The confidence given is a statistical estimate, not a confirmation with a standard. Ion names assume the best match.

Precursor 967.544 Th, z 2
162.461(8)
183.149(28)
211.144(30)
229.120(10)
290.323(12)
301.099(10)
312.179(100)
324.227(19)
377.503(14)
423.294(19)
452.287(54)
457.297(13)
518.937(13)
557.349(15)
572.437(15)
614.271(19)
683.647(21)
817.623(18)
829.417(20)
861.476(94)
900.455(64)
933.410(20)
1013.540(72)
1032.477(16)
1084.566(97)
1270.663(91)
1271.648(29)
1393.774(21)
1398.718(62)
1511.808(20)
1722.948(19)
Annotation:
312.179,y2
829.417,y7
900.455,y8
1013.540,y9
1084.566,y10
1270.663,y11
1398.718,y12
1511.808,y13
861.476,y15^2
423.294,b4
183.149,int(IP-28)
211.144,int(IP)
229.120,int(LD)
324.227,int(IPI)
452.287,int(PILQ)
Proposed sequence: VIPILQWAIASTTLDHR (secure, 99%)
PTMs: none
Protein match: Transportin-3 (TNPO3, Q9Y5L0)
Taxon: Homo sapiens
Residues whose order the peaks leave open: V1-I2, P3-I4, S11-D15, H16-R17

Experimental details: The specimen is from Homo sapiens. The sample: run type: fraction series; strain: Hep3B; material: cells; health: hepatocellular carcinoma; method: Q Exactive, data-dependent LC-MS/MS; fraction: fraction 24. For these spectra the fragmentation method was HCD.